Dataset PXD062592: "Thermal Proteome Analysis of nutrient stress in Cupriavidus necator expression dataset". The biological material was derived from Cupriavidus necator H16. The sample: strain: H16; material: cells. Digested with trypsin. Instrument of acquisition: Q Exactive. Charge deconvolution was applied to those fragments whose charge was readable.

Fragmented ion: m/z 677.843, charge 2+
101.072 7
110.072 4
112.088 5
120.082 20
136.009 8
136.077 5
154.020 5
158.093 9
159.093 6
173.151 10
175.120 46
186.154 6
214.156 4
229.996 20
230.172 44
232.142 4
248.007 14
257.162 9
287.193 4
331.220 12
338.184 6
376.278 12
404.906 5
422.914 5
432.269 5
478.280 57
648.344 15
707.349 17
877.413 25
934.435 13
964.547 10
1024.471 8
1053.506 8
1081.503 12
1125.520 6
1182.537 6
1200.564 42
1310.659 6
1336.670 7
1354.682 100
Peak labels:
* 175.120 = y1
* 478.280 = y4
* 707.349 = y6
* 1024.471 = y9
* 331.220 = b1
* 432.269 = b2
* 648.344 = b4
* 877.413 = b6
* 934.435 = b7
* 1081.503 = b8
* 158.093 = y1-17
* 257.162 = y2-17
* 1053.506 = a8
* 1354.682 = precursor
* 112.088 = R-17 immonium
* 120.082 = F immonium
* 230.172 = whole tag
Ranking:
* (+229.16)-TTTDNDGFVR, probability 0.99
Modified residues: a TMT 6/10/11-plex tag on the N-terminus | Formula: C54[13C]4H92N15[15N]O21 | Monoisotopic mass: 1353.6727 Da | Explained intensity: 67% | Bond coverage: 7 of 9 | From protein: IclR family transcriptional regulator (H16_A2154, Q0K9S0) | Protein positions: 2-11 | Measured neutral mass: 1353.671 Da